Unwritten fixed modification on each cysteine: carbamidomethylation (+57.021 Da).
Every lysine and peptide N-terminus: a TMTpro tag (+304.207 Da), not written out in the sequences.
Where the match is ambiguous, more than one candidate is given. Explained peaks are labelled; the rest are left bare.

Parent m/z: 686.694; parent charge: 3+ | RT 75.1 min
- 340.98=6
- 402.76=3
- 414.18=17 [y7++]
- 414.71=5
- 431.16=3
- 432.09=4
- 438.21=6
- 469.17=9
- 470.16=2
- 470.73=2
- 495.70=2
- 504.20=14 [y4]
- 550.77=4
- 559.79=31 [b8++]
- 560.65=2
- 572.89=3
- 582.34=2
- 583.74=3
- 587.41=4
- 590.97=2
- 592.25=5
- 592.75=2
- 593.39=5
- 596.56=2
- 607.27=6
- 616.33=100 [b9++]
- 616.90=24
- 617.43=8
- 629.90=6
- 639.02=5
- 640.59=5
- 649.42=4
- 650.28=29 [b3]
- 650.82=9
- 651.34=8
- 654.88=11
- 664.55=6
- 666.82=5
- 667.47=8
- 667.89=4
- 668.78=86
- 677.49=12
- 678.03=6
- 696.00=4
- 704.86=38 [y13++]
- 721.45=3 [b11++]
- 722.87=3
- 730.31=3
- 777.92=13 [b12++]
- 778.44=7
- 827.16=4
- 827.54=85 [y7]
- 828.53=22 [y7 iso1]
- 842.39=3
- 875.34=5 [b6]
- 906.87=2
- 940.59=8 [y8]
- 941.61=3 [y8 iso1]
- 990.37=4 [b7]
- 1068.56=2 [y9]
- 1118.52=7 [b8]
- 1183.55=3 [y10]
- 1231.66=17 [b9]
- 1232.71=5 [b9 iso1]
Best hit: ESEPGADQLPLIEEAR [99%]
Mods: only the fixed ones
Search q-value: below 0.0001
Protein match: Translation elongation factor G-related protein (KY5_1312, A0A291Q3J0)
Protein positions: 217-232
Stretches of unproven order: E1-E3, P4-A6, P10-L11, E13-R16

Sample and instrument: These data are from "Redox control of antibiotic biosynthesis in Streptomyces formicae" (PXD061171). The material is from Streptomyces formicae. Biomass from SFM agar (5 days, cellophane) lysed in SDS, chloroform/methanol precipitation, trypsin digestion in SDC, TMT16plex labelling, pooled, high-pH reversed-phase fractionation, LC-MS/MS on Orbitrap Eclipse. Sample conditions: material: whole-cell biomass; medium: SFM agar; time: 5 days growth. The proteins underwent trypsin digestion. Run on Orbitrap Eclipse, fragmented with CID. The fragment scans are low resolution (about ±0.5 m/z).